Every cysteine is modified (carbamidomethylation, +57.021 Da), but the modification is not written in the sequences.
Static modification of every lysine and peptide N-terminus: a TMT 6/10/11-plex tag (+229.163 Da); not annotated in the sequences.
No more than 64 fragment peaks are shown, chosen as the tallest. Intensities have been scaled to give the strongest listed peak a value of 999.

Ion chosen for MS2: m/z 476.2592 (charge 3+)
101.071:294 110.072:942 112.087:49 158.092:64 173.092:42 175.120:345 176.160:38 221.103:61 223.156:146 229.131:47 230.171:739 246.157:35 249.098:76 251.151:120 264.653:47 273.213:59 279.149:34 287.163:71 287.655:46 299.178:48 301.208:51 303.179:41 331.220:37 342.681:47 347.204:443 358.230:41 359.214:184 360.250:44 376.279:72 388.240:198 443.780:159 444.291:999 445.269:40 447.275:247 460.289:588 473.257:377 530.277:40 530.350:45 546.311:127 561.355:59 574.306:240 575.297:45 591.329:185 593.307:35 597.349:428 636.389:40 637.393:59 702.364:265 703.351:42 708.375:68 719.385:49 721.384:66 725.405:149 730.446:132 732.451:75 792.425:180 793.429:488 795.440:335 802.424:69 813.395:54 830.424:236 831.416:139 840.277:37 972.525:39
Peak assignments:
- y1+ +R, 175.120
- y2+ +A, 246.157
- y3+ +T, 347.204
- y4+ +I, 460.289
- y5+ +H, 597.349
- y5++, 299.178
- y6+ +Q, 725.405
- b1+ +E, 359.214
- b2+ +N, 473.257
- b3+ +T, 574.306
- b4+ +Q, 702.364
- b5+ +Q, 830.424
- y1-NH3+, 158.092
- y2-NH3+, 229.131
- y6-NH3+, 708.375
- b5-NH3+, 813.395
- a1+, 331.220
- a3+, 546.311
- a5+, 802.424
- internal TA, 173.092
- internal HI-CO, 223.156
- internal HI, 251.151
- Imm-Q, 101.071
- Imm-H, 110.072
- Imm-R-NH3, 112.087
- tag ion, 230.171
Peptide matches: {"ENTQQHITAR": "99%"}
Modified residues: only the fixed ones | Molecular formula: C56[13C]4H100N19[15N]O20 | Calculated monoisotopic mass: 1425.7527 Da | Mass error: +2.1 ppm | Intensity explained: 58% | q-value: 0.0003 | Protein match: Cathepsin G (CTSG, P08311) | Residues: 83-92 | Order not fixed by the main ion series: none

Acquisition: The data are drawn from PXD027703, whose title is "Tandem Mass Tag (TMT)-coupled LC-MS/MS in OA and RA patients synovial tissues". The sample originates from Homo sapiens. The sample: run type: fraction series; material: synovial tissue; mixed groups: rheumatoid arthritis pools and osteoarthritis pools; extract: high pH reversed-phase peptide fraction. The protease used was trypsin. The instrument was Q Exactive, and the fragmentation method was HCD.